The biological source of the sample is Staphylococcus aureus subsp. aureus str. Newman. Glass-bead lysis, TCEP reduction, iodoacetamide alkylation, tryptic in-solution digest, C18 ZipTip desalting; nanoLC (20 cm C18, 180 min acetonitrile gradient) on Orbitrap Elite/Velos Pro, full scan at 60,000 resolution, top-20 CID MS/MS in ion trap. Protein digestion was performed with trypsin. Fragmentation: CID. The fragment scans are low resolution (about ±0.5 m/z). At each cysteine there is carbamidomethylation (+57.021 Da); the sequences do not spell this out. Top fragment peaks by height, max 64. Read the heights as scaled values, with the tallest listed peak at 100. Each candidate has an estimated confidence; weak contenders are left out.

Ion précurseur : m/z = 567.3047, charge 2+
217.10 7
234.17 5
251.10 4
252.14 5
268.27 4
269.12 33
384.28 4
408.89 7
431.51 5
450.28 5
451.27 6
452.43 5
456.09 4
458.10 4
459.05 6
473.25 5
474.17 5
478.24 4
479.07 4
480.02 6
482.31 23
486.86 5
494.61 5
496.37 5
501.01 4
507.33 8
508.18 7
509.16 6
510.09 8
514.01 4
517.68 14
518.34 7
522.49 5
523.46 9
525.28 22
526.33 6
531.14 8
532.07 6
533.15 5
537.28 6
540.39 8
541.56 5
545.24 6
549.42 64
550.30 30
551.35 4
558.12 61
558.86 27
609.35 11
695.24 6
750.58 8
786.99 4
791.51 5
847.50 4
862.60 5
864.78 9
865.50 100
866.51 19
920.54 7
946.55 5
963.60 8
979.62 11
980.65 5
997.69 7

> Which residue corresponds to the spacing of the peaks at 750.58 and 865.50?
Gap 114.92: aspartate (D), residue mass 115.03.

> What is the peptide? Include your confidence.
VATSR[Label:13C(6)15N(4)]PQDNK[Label:13C(6)15N(2)]
Probability correct: 0.99

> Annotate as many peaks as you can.
269.12 y2
384.28 y3
609.35 y5
862.60 y7
963.60 y8
482.31 y8^2
517.68 y9^2
525.28 b5
750.58 b7
865.50 b8
979.62 b9
946.55 y8-17
507.33 b5-18
847.50 b8-18
558.12 p-18^2
526.33 b5 13C
866.51 b8 13C
980.65 b9 13C

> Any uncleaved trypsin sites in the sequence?
Zero.